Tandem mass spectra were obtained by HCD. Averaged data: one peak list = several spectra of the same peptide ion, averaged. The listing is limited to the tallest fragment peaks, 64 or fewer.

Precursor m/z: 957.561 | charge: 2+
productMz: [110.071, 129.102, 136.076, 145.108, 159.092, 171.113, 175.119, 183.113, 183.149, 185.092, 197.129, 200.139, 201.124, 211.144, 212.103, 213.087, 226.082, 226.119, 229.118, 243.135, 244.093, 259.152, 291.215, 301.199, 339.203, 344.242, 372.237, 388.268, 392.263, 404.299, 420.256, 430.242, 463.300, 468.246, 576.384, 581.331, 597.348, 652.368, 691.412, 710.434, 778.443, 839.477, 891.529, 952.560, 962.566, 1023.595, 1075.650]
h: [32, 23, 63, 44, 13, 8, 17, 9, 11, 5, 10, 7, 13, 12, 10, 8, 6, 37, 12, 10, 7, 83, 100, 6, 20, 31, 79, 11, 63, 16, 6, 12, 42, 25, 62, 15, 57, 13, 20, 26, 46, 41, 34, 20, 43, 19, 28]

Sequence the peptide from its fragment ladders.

For the precursor at m/z 957.561 in charge state 2+, the neutral mass is 1913.107 Da.

y ladder, starting at 19.018 for water plus a proton, read from the C-terminus:
y1 291.215: +272.197 = K(+144.10)
y2 392.263: +101.048 = T
y3 463.300: +71.037 = A
y4 576.384: +113.084 = L/I
y5 691.412: +115.028 = D
y6 778.443: +87.031 = S
y7 891.529: +113.086 = L/I
y8 962.566: +71.037 = A
y9 1075.650: +113.084 = L/I
From: last y ion; to: whole peptide (MH+); difference: 838.46 = a gap, left open

With a proton (1.007) as the starting point, the b ladder from the N-terminus reads:
b1 259.152: +258.145 = N with the terminal +144.10
b2 372.237: +113.085 = L/I
b4 597.348: +225.111 = a mass that would fit P + Q
b5 710.434: +113.086 = L/I
b6 839.477: +129.043 = E
b7 952.560: +113.083 = L/I
b8 1023.595: +71.035 = A

What the steps support is [+144.1021]-NL[gap 225.111]LELALSDLATK[+144.1021]; they leave the rest open. I and L are not distinguished.

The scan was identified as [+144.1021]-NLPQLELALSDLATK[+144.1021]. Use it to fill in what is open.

225.111 Da is PQ, whose residues add up to 225.111.
Whole peptide: calculated 1913.108 Da, measured 1913.107.

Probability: 0.99
Fragment annotation:
y1	291.215
b1	259.152
b2	372.237
y2	392.263
y4	576.384
b4	597.348
y6	778.443
cleaved tag	145.108
y8	962.566
y3	463.300
b6	839.477
int PQ	226.119
y7	891.529
a2	344.242
y9	1075.650
b5	710.434
int PQLE	468.246
b7	952.560
int LPQ	339.203
y5	691.412
b8	1023.595
int PQLEL	581.331
int LS	201.124
int PQLELA	652.368
int LP	211.144
int DL	229.118
int LP-28	183.149
int LE	243.135
int LS-18	183.113